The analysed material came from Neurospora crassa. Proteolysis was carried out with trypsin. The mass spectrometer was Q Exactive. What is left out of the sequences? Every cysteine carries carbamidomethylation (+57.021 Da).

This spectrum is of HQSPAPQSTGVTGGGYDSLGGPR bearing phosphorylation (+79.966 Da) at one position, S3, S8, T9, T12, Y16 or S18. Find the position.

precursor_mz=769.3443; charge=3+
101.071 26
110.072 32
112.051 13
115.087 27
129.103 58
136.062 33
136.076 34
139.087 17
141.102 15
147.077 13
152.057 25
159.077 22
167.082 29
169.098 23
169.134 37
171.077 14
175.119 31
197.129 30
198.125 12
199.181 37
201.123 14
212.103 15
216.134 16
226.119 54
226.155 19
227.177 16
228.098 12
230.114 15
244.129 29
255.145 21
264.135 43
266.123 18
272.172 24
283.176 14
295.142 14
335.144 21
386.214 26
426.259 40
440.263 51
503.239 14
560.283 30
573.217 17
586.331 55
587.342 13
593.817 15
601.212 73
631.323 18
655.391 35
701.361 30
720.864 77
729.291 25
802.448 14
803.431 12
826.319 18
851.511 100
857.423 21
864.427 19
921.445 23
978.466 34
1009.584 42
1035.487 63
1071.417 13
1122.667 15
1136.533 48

With the modification on S3 there is a fit to b5 at 601.212 and b7 at 826.319; with it on S8 there is not. Placement on S3 fits b5 at 601.212 and b7 at 826.319; placement on T9 does not. S3, not T12, is consistent with b5 at 601.212, b7 at 826.319 and y12 at 1136.533. The modification resides on S3; written in full, HQS(ph)PAPQSTGVTGGGYDSLGGPR.

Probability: 0.99
Fragment annotation: 101.071 -> imm(Q) | 110.072 -> imm(H) | 136.076 -> imm(Y) | 175.119 -> y1 | 212.103 -> internal GGP | 255.145 -> y2-NH3 | 266.123 -> b2 | 272.172 -> y2 | 335.144 -> b3-H3PO4 | 386.214 -> y4 | 503.239 -> b5-H3PO4 | 573.217 -> a5 | 586.331 -> y6 | 601.212 -> b5 | 701.361 -> y7 | 826.319 -> b7 | 864.427 -> y8 | 921.445 -> y9 | 978.466 -> y10 | 1035.487 -> y11 | 1071.417 -> b10 | 1136.533 -> y12